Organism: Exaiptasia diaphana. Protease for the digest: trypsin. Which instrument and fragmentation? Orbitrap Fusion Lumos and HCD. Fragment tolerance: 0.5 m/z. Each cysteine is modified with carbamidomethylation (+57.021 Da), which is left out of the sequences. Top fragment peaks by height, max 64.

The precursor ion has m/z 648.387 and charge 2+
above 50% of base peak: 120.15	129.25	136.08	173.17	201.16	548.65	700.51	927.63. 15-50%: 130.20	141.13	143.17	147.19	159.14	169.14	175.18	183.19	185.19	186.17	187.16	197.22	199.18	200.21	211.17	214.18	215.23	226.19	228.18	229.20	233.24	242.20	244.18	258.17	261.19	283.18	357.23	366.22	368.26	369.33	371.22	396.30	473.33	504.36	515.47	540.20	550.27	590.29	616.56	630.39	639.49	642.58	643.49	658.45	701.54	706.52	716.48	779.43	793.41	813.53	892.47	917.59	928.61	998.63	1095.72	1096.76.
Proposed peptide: SLPANIGGLVNLK
Reliability: 0.98
Modifications: none
Share of listed intensity explained: 39%
Backbone bonds with an ion: 8 of 12
Protein: Leucine-rich repeat-containing protein 57 (A0A913XCF7)
Residues the ladder does not order: S1-L2, G8-L9, V10-L12
Fragment assignments:
mz,ion
700.51,y(7)
129.25,y(1)-H2O
548.65,y(11)++
173.17,a(2)
201.16,b(2)
927.63,y(9)
147.19,y(1)
701.54,y(7) 13C
998.63,y(10)
183.19,b(2)-H2O
1095.72,y(11)
813.53,y(8)
928.61,y(9) 13C
643.49,y(6)
357.23,y(3)-NH3
639.49,p-H2O++
1096.76,y(11) 13C
242.20,y(2)-H2O
473.33,y(4)